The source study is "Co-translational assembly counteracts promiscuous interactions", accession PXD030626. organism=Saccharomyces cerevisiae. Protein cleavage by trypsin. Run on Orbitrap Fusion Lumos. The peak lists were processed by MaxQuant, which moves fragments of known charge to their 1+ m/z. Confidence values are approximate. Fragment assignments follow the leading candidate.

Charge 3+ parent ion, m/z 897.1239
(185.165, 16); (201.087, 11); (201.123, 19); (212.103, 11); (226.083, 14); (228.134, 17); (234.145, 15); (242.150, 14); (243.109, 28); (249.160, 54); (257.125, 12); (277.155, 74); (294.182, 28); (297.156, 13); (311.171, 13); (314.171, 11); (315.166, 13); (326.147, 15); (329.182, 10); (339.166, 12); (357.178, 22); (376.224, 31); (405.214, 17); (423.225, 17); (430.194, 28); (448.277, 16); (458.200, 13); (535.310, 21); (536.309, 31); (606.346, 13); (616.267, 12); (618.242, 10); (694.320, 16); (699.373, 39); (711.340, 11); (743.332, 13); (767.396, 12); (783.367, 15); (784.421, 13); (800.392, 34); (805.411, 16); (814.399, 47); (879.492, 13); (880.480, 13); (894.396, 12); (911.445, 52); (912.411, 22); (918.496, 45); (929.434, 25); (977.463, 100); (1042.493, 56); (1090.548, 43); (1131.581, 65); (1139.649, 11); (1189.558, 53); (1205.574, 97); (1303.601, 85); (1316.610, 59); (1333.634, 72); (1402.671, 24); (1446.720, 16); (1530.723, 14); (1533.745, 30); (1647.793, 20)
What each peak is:
- 234.15: y2
- 249.16: a2
- 277.16: b2
- 376.22: b3
- 430.19: int ISDN
- 448.28: y4
- 535.31: y5
- 606.35: y6
- 805.41: b7
- 911.45: y8
- 918.50: b8
- 1042.49: y9
- 1189.56: y10
- 1303.60: y11
- 1402.67: y12
- 1530.72: y13
Peptide: LYVISDNIIQQVNFMSW[Dioxidation]ASTLSK
Confidence: 90%
Modified residues: dioxidation on W17 | Elemental formula: C121H189N29O38S | Calculated monoisotopic mass: 2688.3469 Da | Precursor error: +1.1 ppm | Matched intensity: 34% | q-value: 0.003 | Protein match: Nucleoporin NUP82 (NUP82, P40368) | Location: 373-395 | Protein's organism: Saccharomyces cerevisiae | Neutral mass: 2688.350 Da